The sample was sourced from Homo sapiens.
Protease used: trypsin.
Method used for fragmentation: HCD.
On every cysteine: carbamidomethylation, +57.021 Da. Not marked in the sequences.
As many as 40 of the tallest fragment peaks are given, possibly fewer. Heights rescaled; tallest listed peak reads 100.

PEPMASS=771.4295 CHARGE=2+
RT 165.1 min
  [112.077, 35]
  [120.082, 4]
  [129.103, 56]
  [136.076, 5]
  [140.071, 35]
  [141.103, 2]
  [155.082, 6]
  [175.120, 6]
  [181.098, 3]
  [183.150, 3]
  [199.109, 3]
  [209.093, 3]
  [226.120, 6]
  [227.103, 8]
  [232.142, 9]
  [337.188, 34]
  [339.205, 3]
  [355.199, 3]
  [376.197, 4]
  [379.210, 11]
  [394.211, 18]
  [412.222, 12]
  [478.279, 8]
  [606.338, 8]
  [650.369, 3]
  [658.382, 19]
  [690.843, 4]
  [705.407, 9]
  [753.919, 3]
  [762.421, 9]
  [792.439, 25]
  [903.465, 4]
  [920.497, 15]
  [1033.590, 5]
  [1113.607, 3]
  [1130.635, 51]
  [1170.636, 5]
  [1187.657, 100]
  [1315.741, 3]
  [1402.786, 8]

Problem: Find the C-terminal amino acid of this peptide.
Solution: Arginine [R].

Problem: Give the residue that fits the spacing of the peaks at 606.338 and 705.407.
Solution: The distance between the peaks is 99.069, which fits the residue mass of valine (V), 99.068.

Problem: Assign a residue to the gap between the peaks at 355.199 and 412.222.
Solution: Here the gap is 57.023, a match for glycine (G) with its residue mass of 57.021.

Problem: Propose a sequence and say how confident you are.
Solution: (+42.01)-PSKGPLQSVQVFGR (prob. 99%)

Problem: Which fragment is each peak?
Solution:
175.120	y1
232.142	y2
379.210	y3
478.279	y4
606.338	y5
705.407	y6
792.439	y7
920.497	y8
1033.590	y9
1130.635	y10
1187.657	y11
1315.741	y12
658.382	y12^2+
1402.786	y13
140.071	b1
227.103	b2
355.199	b3
412.222	b4
903.465	y8-NH3
1113.607	y10-NH3
1170.636	y11-NH3
209.093	b2-H2O
337.188	b3-H2O
394.211	b4-H2O
112.077	a1
199.109	a2
762.421	precursor-H2O^2+
155.082	internal-GP
339.205	internal-PLQ
120.082	immonium F

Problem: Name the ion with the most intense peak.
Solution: That peak, m/z 1187.657, is y11: the last 11 residues (GPLQSVQVFGR), charge 1+.

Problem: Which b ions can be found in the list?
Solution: b1, b2, b3 and b4.

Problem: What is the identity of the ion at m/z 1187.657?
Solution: m/z 1187.657 is labelled y11, which refers to the last 11 residues (GPLQSVQVFGR), charge 1+.

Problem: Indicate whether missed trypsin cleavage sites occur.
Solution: Count: 1. Location: after K3.